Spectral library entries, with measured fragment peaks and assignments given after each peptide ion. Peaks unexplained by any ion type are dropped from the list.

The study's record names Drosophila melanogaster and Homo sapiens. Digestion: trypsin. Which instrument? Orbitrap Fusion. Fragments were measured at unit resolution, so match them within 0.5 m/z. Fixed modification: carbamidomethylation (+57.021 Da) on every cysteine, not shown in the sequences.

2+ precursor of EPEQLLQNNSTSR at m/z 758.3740
175.06 Th, 17 y1
199.08 Th, 18 a2
209.05 Th, 15 b2-H2O
338.09 Th, 20 b3-H2O
466.11 Th, 64 b4-H2O
564.10 Th, 23 y5
579.24 Th, 47 b5-H2O
645.22 Th, 18 y11++
678.15 Th, 58 y6
693.91 Th, 17 y12++
749.53 Th, 29 precursor-H2O++
788.27 Th, 16 y7-H2O
806.31 Th, 98 y7
807.17 Th, 26 y7 M+1
902.32 Th, 26 y8-NH3
919.38 Th, 100 y8
920.42 Th, 42 y8 M+1
1032.40 Th, 47 y9
1033.47 Th, 20 y9 M+1
How sure: 99%